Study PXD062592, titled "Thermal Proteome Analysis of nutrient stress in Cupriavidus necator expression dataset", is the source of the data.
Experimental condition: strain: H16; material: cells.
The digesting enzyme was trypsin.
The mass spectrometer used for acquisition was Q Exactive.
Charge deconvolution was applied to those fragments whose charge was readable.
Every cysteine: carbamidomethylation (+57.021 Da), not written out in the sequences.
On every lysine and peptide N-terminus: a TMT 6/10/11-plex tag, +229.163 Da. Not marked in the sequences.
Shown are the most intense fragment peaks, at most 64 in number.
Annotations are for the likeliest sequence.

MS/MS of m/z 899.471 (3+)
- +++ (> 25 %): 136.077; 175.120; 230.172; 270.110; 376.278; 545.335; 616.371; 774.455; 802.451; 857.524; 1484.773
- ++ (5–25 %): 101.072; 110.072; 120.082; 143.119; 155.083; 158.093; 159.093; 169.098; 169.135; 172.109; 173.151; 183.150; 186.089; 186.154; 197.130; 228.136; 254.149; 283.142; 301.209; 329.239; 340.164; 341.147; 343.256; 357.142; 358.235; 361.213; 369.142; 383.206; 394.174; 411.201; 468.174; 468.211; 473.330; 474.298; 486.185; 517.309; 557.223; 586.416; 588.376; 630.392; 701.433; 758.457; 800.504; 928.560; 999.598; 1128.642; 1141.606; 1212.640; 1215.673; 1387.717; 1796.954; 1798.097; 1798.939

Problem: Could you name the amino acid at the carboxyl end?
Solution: Arginine [R].

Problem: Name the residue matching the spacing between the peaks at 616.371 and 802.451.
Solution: The two peaks differ by 186.080; this matches tryptophan (W), residue mass 186.079.

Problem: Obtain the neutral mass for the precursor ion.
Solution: First m/z − 1.00728, then × 3: 2695.391 Da.

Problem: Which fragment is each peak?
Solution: 175.120 -> y1 +R, 517.309 -> y5, 630.392 -> y6 +L, 701.433 -> y7 +A, 800.504 -> y8 +V, 857.524 -> y9 +G, 928.560 -> y10 +A, 999.598 -> y11 +A, 1128.642 -> y12 +E, 1215.673 -> y13 +S, 1387.717 -> y15 +GD, 1484.773 -> y16 +P, 361.213 -> b1 +M, 474.298 -> b2 +L, 545.335 -> b3 +A, 616.371 -> b4 +A, 802.451 -> b5 +W, 1141.606 -> b9, 1212.640 -> b10 +A, 158.093 -> y1-NH3, 588.376 -> a4, 774.455 -> a5, 155.083 -> internal PG, 169.098 -> internal AP, 186.089 -> internal GQ, 228.136 -> internal AGV, 270.110 -> internal PGD, 283.142 -> internal PGQ, 340.164 -> internal PGQG, 341.147 -> internal APGD, 357.142 -> internal PGDS, 411.201 -> internal PGQGA, 486.185 -> internal PGDSE, 557.223 -> internal PGDSEA, 101.072 -> Q immonium, 159.093 -> W immonium, 230.172 -> tag ion

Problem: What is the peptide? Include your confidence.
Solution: MLAAWPGQGAPGDSEAAGVALSAALR, 99%